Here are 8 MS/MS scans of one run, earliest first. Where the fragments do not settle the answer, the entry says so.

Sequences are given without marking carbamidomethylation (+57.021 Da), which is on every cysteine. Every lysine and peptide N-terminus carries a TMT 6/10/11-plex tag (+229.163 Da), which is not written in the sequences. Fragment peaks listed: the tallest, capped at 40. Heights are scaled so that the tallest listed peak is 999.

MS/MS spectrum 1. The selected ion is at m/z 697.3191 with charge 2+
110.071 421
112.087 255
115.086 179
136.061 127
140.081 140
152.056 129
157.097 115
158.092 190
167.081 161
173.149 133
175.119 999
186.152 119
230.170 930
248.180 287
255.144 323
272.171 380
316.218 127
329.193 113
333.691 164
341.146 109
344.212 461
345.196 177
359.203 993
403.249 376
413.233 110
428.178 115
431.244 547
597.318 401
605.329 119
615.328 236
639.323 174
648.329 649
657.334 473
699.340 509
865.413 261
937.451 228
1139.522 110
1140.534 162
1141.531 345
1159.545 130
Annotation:
- y1, 175.119
- y3, 359.203
- intact tag, 230.170
- precursor-H3PO4 2+, 648.329
- b2, 431.244
- y6, 699.340
- b1, 344.212
- b4-H3PO4, 597.318
- y2, 272.171
- a2, 403.249
- y2-NH3, 255.144
- y8-H3PO4, 865.413
- Imm-R-NH3, 112.087
- b7-H3PO4, 937.451
- y1-NH3, 158.092
- a1, 316.218
- int PQDS, 428.178
- b2-H2O, 413.233
- int PQD, 341.146
ID: NSPS[Phospho]PQDSPR - high
Chemical formula: C51[13C]4H90N16[15N]O23P
Protein: Nuclear factor 1 C-type (NFIC, P08651)
Species: Homo sapiens

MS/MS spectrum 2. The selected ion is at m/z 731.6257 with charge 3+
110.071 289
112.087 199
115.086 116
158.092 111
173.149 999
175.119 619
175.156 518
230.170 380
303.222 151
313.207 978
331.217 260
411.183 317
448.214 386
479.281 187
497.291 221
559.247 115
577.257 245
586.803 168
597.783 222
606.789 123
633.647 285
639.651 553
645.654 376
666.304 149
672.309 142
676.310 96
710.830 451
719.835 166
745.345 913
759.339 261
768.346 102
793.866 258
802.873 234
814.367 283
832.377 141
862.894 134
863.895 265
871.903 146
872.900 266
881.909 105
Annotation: none
ID: no confident match

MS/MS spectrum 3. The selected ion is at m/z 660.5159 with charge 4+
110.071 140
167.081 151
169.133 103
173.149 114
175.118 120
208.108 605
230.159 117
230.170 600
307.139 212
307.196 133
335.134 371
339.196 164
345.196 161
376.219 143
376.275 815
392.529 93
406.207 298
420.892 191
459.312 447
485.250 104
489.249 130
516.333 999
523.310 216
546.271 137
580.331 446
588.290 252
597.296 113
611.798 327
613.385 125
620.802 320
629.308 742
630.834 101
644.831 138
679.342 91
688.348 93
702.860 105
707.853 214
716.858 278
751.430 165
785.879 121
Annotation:
- y3-CH4SO, 516.333
- y1, 376.275
- b5-H3PO4, 629.308
- intact tag, 230.170
- y2-CH4SO, 459.312
- y3, 580.331
- y2, 523.310
- y4 2+, 339.196
- b1, 345.196
- Imm-H, 110.071
- b4, 546.271
- y4-CH4SO 2+, 307.196
- b3, 489.249
- y4-CH4SO, 613.385
- b10-H3PO4 2+, 597.296
- b8-H3PO4 2+, 485.250
ID: DGSGT[Phospho]PSRHSLS[Phospho]GS[Phospho]S[Phospho]PGM[Oxidation]K - medium or DGSGT[Phospho]PSRHS[Phospho]LS[Phospho]GSS[Phospho]PGM[Oxidation]K - very low or DGSGT[Phospho]PSRHS[Phospho]LSGS[Phospho]S[Phospho]PGM[Oxidation]K - very low

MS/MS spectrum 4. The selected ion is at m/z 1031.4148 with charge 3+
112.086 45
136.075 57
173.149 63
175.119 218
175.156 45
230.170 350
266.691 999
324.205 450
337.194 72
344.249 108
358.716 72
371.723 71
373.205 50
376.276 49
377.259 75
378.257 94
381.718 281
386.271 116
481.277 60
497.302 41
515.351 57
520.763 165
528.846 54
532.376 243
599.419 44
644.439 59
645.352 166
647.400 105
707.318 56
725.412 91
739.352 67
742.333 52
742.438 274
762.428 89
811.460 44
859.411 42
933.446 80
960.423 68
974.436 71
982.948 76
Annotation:
- y2 2+, 266.691
- y3 2+, 324.205
- intact tag, 230.170
- y4 2+, 381.718
- b4, 742.438
- y2, 532.376
- y1, 175.119
- b1, 386.271
- y3, 647.400
- b4-NH3, 725.412
- y4, 762.428
- b4 2+, 371.723
- y2-NH3, 515.351
- Imm-Y, 136.075
- y4-NH3 2+, 373.205
- Imm-R-NH3, 112.086
- b5-H3PO4, 811.460
- a3, 599.419
- b2-NH3, 497.302
ID: RQIDS[Phospho]SEEDDDEEDY[Phospho]DN[Deamidated]DKR - medium

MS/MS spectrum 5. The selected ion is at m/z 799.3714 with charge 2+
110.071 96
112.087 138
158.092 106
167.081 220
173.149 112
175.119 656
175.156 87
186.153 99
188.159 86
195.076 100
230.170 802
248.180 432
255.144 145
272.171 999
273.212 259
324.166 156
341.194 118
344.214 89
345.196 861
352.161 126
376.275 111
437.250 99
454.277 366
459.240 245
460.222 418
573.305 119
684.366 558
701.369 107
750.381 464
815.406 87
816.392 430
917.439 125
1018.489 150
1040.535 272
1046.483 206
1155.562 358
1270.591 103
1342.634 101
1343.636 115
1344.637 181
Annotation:
- y2, 272.171
- b1, 345.196
- intact tag, 230.170
- y1, 175.119
- y6-H3PO4, 684.366
- precursor-H3PO4 2+, 750.381
- b5, 816.392
- b2, 460.222
- y4-H2O, 454.277
- y10-H3PO4, 1155.562
- y9-H3PO4, 1040.535
- y2-NH3, 255.144
- Imm-R-NH3, 112.087
- b3, 573.305
- y3-H2O, 341.194
- b4, 701.369
- y1-NH3, 158.092
ID: N[Deamidated]DLQDT[Phospho]EISPR - medium

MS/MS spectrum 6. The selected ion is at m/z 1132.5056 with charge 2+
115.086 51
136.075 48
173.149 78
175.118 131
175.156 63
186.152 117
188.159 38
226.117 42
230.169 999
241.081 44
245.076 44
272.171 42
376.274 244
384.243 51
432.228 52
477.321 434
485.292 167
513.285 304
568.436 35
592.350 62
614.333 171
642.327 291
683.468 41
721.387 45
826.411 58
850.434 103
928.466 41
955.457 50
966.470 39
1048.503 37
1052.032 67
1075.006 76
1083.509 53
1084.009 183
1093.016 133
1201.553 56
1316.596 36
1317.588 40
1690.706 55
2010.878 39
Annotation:
- intact tag, 230.169
- y2, 477.321
- b3, 513.285
- b4, 642.327
- y1, 376.274
- a4, 614.333
- a3, 485.292
- y5, 850.434
- y3, 592.350
- b6, 826.411
- b9-H3PO4, 1201.553
- precursor-H3PO4 2+, 1083.509
- b2, 384.243
- b7, 955.457
- Imm-Y, 136.075
- y4, 721.387
- int DE, 245.076
- y7-H3PO4, 1048.503
ID: PGEEPSEYT[Phospho]DEEDTK - high
Chemical formula: C87[13C]8H145N18[15N]2O41P
Protein: Membrane-associated progesterone receptor component 2 (PGRMC2, O15173)
Species: Homo sapiens

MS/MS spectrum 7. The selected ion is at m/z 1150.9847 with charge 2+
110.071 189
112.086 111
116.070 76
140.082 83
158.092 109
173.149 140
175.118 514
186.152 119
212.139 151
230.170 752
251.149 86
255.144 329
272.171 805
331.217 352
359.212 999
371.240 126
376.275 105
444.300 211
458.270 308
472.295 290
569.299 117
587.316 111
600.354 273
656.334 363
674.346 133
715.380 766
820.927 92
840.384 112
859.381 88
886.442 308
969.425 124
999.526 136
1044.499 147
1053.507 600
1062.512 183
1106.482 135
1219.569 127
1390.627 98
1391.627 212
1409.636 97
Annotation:
- b1, 359.212
- y2, 272.171
- b4, 715.380
- intact tag, 230.170
- y1, 175.118
- y6-H3PO4, 656.334
- a1, 331.217
- y2-NH3, 255.144
- y4, 458.270
- b6, 886.442
- b2, 472.295
- b3, 600.354
- a2, 444.300
- Imm-H, 110.071
- b7, 999.526
- y3, 371.240
- y5-H2O, 569.299
- y5, 587.316
- Imm-R-NH3, 112.086
- y1-NH3, 158.092
- int LH, 251.149
ID: EIQN[Deamidated]GNLHES[Phospho]DS[Phospho]ESVPR - fairly high
Chemical formula: C85[13C]4H144N25[15N]O41P2
Protein: Kinectin (KTN1, Q86UP2)
Species: Homo sapiens

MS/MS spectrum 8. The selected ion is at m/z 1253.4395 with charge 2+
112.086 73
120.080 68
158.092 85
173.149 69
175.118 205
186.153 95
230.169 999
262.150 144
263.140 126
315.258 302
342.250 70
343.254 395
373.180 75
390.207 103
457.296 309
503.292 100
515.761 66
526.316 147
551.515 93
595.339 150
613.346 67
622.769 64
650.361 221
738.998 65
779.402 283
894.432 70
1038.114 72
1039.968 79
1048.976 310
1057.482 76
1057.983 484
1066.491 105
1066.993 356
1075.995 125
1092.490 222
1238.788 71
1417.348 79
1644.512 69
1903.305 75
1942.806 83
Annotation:
- intact tag, 230.169
- b1, 343.254
- b2, 457.296
- a1, 315.258
- y6, 779.402
- y9-H3PO4, 1092.490
- y5, 650.361
- y1, 175.118
- b3-H3PO4, 526.316
- y2, 262.150
- y3, 390.207
- y4, 503.292
- y1-NH3, 158.092
- y3-NH3, 373.180
- Imm-R-NH3, 112.086
- y7, 894.432
- Imm-F, 120.080
ID: INS[Phospho]S[Phospho]GES[Phospho]GDES[Phospho]DEFLQSR - fairly high
Chemical formula: C86[13C]4H145N24[15N]O50P4
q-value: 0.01
Protein: Eukaryotic translation initiation factor 5B (EIF5B, O60841)
Species: Homo sapiens

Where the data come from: The sample was prepared from Homo sapiens. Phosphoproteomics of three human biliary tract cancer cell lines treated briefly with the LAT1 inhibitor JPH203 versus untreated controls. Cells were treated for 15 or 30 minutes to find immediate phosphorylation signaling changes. Sample details: material: biliary tract cancer cells; strain: KKU-100; time: 15 min; extract: Fe(III)-IMAC phosphopeptide enrichment. Peptides were generated by digestion with trypsin. Mass spectrometer used: Q Exactive.